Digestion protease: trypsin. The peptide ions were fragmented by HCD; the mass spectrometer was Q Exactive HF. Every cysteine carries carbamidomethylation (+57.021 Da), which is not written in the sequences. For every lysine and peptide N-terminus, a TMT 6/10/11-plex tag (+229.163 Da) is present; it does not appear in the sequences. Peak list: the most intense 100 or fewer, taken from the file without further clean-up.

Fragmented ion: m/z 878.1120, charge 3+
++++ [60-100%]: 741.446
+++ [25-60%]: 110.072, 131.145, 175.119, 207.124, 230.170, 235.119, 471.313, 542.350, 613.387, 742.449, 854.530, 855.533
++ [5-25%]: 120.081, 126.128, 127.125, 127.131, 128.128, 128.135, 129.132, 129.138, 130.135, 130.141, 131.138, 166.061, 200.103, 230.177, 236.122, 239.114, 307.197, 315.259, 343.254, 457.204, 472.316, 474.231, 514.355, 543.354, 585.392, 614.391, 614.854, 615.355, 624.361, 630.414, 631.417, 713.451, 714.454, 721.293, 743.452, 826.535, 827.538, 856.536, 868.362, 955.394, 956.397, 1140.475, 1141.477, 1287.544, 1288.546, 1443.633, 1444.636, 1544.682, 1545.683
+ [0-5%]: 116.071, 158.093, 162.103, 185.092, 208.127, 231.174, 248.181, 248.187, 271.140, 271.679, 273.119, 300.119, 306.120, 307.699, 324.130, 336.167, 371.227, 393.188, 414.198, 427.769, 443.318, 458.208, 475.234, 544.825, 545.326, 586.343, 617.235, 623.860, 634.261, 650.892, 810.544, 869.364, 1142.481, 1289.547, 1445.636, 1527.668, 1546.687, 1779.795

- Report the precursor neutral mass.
  Mass (neutral) 2631.314 Da, computed as (m/z − 1.00728) × 3.

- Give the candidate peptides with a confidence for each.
  LQAAQLPHTGVFGQSFSCPSDR 0.99

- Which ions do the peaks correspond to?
  110.072	Imm-H
120.081	Imm-F
126.128	reporter
127.125	reporter
127.131	reporter
128.128	reporter
128.135	reporter
129.132	reporter
129.138	reporter
130.135	reporter
130.141	reporter
131.138	reporter
131.145	reporter
158.093	y1-NH3
175.119	y1
185.092	internal PS
200.103	internal QA
207.124	internal PH-CO
208.127	internal PH-CO 13C
230.170	whole tag
231.174	whole tag 13C
235.119	internal PH
236.122	internal PH 13C
239.114	internal HT
271.140	internal QAA
273.119	y2-NH3
300.119	internal PSD
315.259	a1
336.167	internal PHT
343.254	b1
393.188	internal PHTG
443.318	a2
457.204	y4-NH3
458.208	y4-NH3 13C
471.313	b2
472.316	b2 13C
474.231	y4
475.234	y4 13C
514.355	a3
542.350	b3
543.354	b3 13C
544.825	b8²⁺
545.326	b8²⁺ 13C
585.392	a4
586.343	b9-H2O²⁺
613.387	b4
614.391	b4 13C
614.854	b10-H2O²⁺
615.355	b10-H2O²⁺ 13C
617.235	y5-NH3
623.860	b10²⁺
634.261	y5
713.451	a5
714.454	a5 13C
721.293	y6
741.446	b5
742.449	b5 13C
743.452	b5 13C2
826.535	a6
827.538	a6 13C
854.530	b6
855.533	b6 13C
856.536	b6 13C2
868.362	y7
869.364	y7 13C
955.394	y8
956.397	y8 13C
1140.475	y10
1141.477	y10 13C
1142.481	y10 13C2
1287.544	y11
1288.546	y11 13C
1289.547	y11 13C2
1443.633	y13
1444.636	y13 13C
1445.636	y13 13C2
1527.668	y14-NH3
1544.682	y14
1545.683	y14 13C
1546.687	y14 13C2

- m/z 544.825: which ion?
  m/z 544.825 is b8²⁺: the first 8 residues (LQAAQLPH), charge 2+.

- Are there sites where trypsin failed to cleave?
  No site was missed.

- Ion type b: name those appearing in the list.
  b1, b2, b3, b4, b5, b6, b8 and b10.